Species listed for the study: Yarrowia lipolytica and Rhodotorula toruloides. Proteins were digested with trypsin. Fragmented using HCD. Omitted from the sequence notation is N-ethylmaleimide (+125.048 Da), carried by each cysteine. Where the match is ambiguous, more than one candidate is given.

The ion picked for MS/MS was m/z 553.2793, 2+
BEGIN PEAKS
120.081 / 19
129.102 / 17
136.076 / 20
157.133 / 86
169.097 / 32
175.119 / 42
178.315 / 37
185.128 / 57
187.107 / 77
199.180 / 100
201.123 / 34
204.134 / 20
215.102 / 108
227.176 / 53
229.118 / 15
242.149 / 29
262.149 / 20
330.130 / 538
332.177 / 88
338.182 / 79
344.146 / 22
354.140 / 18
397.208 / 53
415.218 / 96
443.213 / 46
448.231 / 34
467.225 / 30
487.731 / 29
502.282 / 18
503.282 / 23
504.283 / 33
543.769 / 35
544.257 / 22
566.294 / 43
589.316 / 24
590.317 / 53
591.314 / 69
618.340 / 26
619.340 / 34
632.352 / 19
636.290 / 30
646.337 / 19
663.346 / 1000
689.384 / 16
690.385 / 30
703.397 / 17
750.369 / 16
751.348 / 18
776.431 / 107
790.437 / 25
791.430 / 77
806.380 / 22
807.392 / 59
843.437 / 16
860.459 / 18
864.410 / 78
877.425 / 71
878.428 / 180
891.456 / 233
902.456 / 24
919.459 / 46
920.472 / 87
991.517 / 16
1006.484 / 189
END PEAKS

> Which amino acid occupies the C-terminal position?
R = arginine.

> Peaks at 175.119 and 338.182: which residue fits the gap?
The gap comes to 163.063. The residue that fits is tyrosine (Y), residue mass 163.063.

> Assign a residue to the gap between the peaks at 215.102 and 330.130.
That is a gap of 115.028, so it matches aspartate (D) (residue mass 115.027).

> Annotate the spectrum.
175.119 is y1; 338.182 is y2; 467.225 is y3; 566.294 is y4; 663.346 is y5; 332.177 is y5++; 776.431 is y6; 891.456 is y7; 1006.484 is y8; 215.102 is b2; 330.130 is b3; 443.213 is b4; 750.369 is b7-H2O; 187.107 is a2; 415.218 is a4; 201.123 is int. DL-CO; 229.118 is int. DL; 344.146 is int. DDL; 136.076 is Imm-Y

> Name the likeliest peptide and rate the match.
VDDLPVEYR (99%)

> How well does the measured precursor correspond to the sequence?
The m/z calculates to 553.2798, so the error is -1.0 ppm.

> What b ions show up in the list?
b2, b3 and b4.